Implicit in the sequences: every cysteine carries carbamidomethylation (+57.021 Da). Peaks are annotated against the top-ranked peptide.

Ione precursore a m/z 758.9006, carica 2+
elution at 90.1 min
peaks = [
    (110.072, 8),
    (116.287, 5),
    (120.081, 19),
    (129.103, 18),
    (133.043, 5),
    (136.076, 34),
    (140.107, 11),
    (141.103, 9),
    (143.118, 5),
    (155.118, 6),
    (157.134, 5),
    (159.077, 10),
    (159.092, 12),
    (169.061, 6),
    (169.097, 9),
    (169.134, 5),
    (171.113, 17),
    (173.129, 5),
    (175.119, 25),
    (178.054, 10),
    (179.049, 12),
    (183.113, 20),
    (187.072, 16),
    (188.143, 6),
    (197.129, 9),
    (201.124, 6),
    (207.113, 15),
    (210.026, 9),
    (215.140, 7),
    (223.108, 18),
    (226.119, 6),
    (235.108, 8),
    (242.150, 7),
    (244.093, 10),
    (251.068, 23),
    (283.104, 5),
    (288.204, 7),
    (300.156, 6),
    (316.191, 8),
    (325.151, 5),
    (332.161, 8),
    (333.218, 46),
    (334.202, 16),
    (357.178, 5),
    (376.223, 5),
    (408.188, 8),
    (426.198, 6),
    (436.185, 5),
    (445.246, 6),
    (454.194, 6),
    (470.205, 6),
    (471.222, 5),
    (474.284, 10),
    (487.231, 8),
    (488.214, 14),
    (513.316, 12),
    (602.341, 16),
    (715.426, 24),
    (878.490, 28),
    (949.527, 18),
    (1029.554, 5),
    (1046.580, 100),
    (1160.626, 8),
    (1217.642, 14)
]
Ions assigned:
* 175.119 = y1 +R
* 288.204 = y2 +I
* 474.284 = y3 +W
* 602.341 = y4 +Q
* 715.426 = y5 +L
* 878.490 = y6 +Y
* 949.527 = y7 +A
* 1046.580 = y8 +P
* 1160.626 = y9 +N
* 1217.642 = y10 +G
* 171.113 = b2 +LG
* 300.156 = b3 +E
* 357.178 = b4 +G
* 471.222 = b5 +N
* 1029.554 = y8-NH3
* 454.194 = b5-NH3
* 143.118 = a2
* 141.103 = int. PA-CO
* 159.077 = int. GE-CO
* 169.061 = int. GE-H2O
* 169.097 = int. PA
* 187.072 = int. GE
* 207.113 = int. AY-CO
* 235.108 = int. AY
* 242.150 = int. LQ
* 244.093 = int. GEG
* 332.161 = int. PAY
* 445.246 = int. PAYL
* 136.076 = immonium Y
* 159.092 = immonium W
Leading candidate: LGEGNPAYLQWIR
How sure: almost certain
Mods: none | Error: +2.1 ppm | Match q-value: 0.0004 | Precursor neutral mass: 1515.787 Da

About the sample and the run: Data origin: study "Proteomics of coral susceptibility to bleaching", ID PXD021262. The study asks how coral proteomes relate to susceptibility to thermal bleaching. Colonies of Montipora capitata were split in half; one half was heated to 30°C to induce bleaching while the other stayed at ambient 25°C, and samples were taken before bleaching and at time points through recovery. Recorded for this sample: organism: Montipora capitata; material: coral tissue and skeletal matrix. Peptides were produced with trypsin as the protease. The instrument in this experiment was Q Exactive; ions were fragmented by HCD.